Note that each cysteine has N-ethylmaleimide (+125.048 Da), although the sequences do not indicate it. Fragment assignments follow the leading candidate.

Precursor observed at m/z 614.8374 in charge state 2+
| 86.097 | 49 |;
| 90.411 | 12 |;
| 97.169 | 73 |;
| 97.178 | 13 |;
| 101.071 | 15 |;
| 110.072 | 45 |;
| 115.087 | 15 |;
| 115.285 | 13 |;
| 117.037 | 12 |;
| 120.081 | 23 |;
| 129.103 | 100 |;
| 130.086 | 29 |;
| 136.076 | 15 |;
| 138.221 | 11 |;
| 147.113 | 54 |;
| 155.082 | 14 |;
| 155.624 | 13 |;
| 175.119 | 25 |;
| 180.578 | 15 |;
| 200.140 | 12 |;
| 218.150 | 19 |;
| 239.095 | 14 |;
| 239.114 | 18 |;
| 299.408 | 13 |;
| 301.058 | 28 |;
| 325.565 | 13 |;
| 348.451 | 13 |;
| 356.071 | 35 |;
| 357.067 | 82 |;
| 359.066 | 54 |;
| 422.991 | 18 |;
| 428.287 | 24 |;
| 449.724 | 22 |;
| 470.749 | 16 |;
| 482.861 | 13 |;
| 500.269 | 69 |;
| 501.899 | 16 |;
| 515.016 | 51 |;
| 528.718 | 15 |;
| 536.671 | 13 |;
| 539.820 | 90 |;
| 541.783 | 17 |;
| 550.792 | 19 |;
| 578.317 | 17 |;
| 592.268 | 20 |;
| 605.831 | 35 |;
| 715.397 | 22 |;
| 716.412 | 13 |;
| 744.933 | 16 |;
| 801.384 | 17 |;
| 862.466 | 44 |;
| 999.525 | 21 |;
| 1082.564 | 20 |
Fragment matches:
- 147.113: y1
- 218.150: y2
- 428.287: y4
- 715.397: y7
- 862.466: y8
- 999.525: y9
- 500.269: y9^2+
- 550.792: y10^2+
- 801.384: b7
- 449.724: b8^2+
- 1082.564: b10
- 541.783: b10^2+
- 129.103: y1-H2O
- 130.086: y1-NH3
- 200.140: y2-H2O
- 605.831: p-H2O^2+
- 86.097: immonium L/I
- 110.072: immonium H
- 120.081: immonium F
Best hit: KTHFDTAPLAK
Confidence in the match: secure, 99%
Elemental formula: C56H89N15O16 | Calculated mass: 1227.6612 Da | Bonds covered: 8 of 10 | Order not fixed by the main ion series: D5-A7

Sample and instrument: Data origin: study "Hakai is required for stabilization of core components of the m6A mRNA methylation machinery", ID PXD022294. Derived from Drosophila melanogaster. Conditions of this sample: strain: S2R+; material: cells; genotype: control knockdown (lacZ dsRNA). Digest: trypsin. Instrument used: Q Exactive Plus. Fragmentation used: HCD.